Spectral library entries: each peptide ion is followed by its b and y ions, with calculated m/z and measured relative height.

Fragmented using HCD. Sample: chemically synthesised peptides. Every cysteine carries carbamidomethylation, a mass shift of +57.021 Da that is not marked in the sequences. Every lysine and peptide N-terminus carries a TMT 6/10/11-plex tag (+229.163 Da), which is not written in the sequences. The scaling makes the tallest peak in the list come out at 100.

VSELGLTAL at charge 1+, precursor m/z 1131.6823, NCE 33
	304.187|1 [y(3)]
	329.239|43 [b(1)]
	416.271|22 [b(2)]
	545.313|91 [b(3)]
	587.376|2 [y(6)]
	658.397|63 [b(4)]
	715.419|100 [b(5)]
	828.503|81 [b(6)]
	929.551|62 [b(7)]
	1000.588|29 [b(8)]

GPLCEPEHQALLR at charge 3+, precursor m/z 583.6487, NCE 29
	175.119|25 [y(1)]
	287.192|10 [b(1)]
	288.203|7 [y(2)]
	369.224|59 [y(6)^2+]
	401.287|10 [y(3)]
	433.746|2 [y(7)^2+]
	472.324|40 [y(4)]
	482.272|90 [y(8)^2+]
	497.328|63 [b(3)]
	546.793|3 [y(9)^2+]
	575.282|25 [b(8)^2+]
	600.383|62 [y(5)]
	626.809|2 [y(10)^2+]
	639.311|22 [b(9)^2+]
	657.359|37 [b(4)]
	674.829|24 [b(10)^2+]
	731.372|23 [b(11)^2+]
	731.877|18 [y(12)^2+]
	737.442|53 [y(6)]
	786.402|100 [b(5)]
	787.914|8 [b(12)^2+]
	866.484|21 [y(7)]
	963.537|91 [y(8)]
	1012.497|47 [b(7)]
	1092.580|7 [y(9)]
	1149.556|3 [b(8)]
	1252.610|4 [y(10)]

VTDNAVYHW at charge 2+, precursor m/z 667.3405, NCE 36
	205.097|5 [y(1)]
	329.239|10 [b(1)]
	342.156|33 [y(2)]
	430.286|6 [b(2)]
	505.219|5 [y(3)]
	545.313|26 [b(3)]
	659.356|45 [b(4)]
	730.393|100 [b(5)]
	829.462|75 [b(6)]
	992.525|29 [b(7)]

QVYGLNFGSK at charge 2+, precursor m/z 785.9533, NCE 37
	358.229|100 [b(1)]
	376.276|20 [y(1)]
	457.297|49 [b(2)]
	463.308|15 [y(2)]
	520.329|32 [y(3)]
	620.361|25 [b(3)]
	667.398|26 [y(4)]
	677.382|33 [b(4)]
	781.441|28 [y(5)]
	790.466|18 [b(5)]
	894.525|9 [y(6)]
	904.509|21 [b(6)]
	951.546|27 [y(7)]
	1051.577|6 [b(7)]
	1108.599|4 [b(8)]
	1114.609|26 [y(8)]
	1195.631|4 [b(9)]
	1213.678|19 [y(9)]

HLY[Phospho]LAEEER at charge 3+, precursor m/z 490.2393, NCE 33
	175.119|14 [y(1)]
	184.118|4 [b(1)^2+]
	240.660|3 [b(2)^2+]
	304.162|15 [y(2)]
	362.175|100 [b(3)^2+]
	367.229|41 [b(1)]
	418.717|21 [b(4)^2+]
	433.204|11 [y(3)]
	454.236|5 [b(5)^2+]
	480.313|28 [b(2)]
	518.757|2 [b(6)^2+]
	551.744|3 [y(8)^2+]
	562.247|26 [y(4)]
	633.284|37 [y(5)]
	723.343|17 [b(3)]
	746.368|20 [y(6)]
	836.427|4 [b(4)]
	907.464|2 [b(5)]
	989.398|9 [y(7)]

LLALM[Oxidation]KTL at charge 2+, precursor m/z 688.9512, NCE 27
	343.254|86 [b(1)]
	456.338|57 [b(2)]
	517.828|5 [y(7)^2+]
	527.375|33 [b(3)]
	572.880|58 [b(6)^2+]
	590.407|17 [y(3)]
	623.404|100 [b(7)^2+]
	640.460|25 [b(4)]
	737.443|25 [y(4)]
	787.495|11 [b(5)]
	850.527|21 [y(5)]
	921.564|34 [y(6)]
	1034.648|45 [y(7)]

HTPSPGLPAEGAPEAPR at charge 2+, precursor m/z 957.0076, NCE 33
	175.119|20 [y(1)]
	272.172|13 [y(2)]
	343.209|30 [y(3)]
	367.229|75 [b(1)]
	468.277|45 [b(2)]
	497.751|2 [y(10)^2+]
	508.790|3 [b(8)^2+]
	569.304|17 [y(5)]
	608.830|1 [b(10)^2+]
	631.330|2 [y(13)^2+]
	637.341|2 [b(11)^2+]
	640.341|6 [y(6)]
	697.363|42 [y(7)]
	806.436|7 [b(6)]
	826.405|5 [y(8)]
	897.442|5 [y(9)]
	919.520|15 [b(7)]
	994.495|42 [y(10)]
	1107.579|5 [y(11)]
	1164.601|7 [y(12)]
	1216.652|2 [b(10)]
	1261.654|31 [y(13)]
	1344.711|6 [b(12)]
	1348.686|11 [y(14)]
	1445.738|100 [y(15)]
	1546.786|19 [y(16)]
	1738.896|5 [b(16)]

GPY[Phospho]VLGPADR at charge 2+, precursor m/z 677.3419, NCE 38
	175.119|100 [y(1)]
	287.192|48 [b(1)]
	290.146|6 [y(2)]
	458.236|19 [y(4)]
	515.257|28 [y(5)]
	534.250|9 [y(9)^2+]
	627.274|9 [b(3)]
	628.341|45 [y(6)]
	726.343|32 [b(4)]
	727.410|3 [y(7)]
	839.427|29 [b(5)]
	896.448|30 [b(6)]
	1064.538|5 [b(8)]
	1067.492|25 [y(9)]
	1179.565|30 [b(9)]

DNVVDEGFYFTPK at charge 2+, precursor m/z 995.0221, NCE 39
	345.197|24 [b(1)]
	376.276|21 [y(1)]
	459.240|37 [b(2)]
	473.328|100 [y(2)]
	558.308|33 [b(3)]
	574.376|15 [y(3)]
	657.377|17 [b(4)]
	721.445|8 [y(4)]
	772.404|40 [b(5)]
	884.508|5 [y(5)]
	901.446|11 [b(6)]
	958.468|16 [b(7)]
	1031.576|1 [y(6)]
	1088.598|3 [y(7)]
	1105.536|15 [b(8)]
	1217.640|4 [y(8)]
	1268.600|8 [b(9)]
	1332.667|2 [y(9)]
	1415.668|4 [b(10)]
	1431.736|1 [y(10)]
	1516.716|2 [b(11)]

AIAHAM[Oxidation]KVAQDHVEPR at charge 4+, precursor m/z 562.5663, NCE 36
	175.119|18 [y(1)]
	272.172|100 [y(2)]
	301.207|7 [b(1)]
	311.697|43 [b(4)^2+]
	319.174|14 [y(5)^2+]
	347.216|17 [b(5)^2+]
	376.688|4 [y(6)^2+]
	399.911|15 [b(7)^3+]
	401.214|11 [y(3)]
	414.291|15 [b(2)]
	420.734|8 [b(6)^2+]
	432.934|13 [b(8)^3+]
	440.717|1 [y(7)^2+]
	456.613|12 [b(9)^3+]
	469.935|2 [y(10)^3+]
	476.236|4 [y(8)^2+]
	485.328|60 [b(3)]
	499.299|5 [b(10)^3+]
	500.283|26 [y(4)]
	537.641|22 [b(11)^3+]
	542.626|3 [y(12)^3+]
	583.327|15 [b(12)^3+]
	588.312|3 [y(13)^3+]
	599.363|2 [b(7)^2+]
	616.350|3 [b(13)^3+]
	622.387|12 [b(4)]
	637.342|40 [y(5)]
	648.897|2 [b(8)^2+]
	659.364|14 [b(14)^3+]
	684.415|3 [b(9)^2+]
	691.715|2 [b(15)^3+]
	693.424|4 [b(5)]
	704.399|10 [y(10)^2+]
	748.445|3 [b(10)^2+]
	752.369|15 [y(6)]
	777.917|6 [y(11)^2+]
	805.958|12 [b(11)^2+]
	813.435|9 [y(12)^2+]
	874.488|2 [b(12)^2+]
	880.427|16 [y(7)]
	917.483|2 [y(14)^2+]
	951.464|19 [y(8)]
	1050.533|7 [y(9)]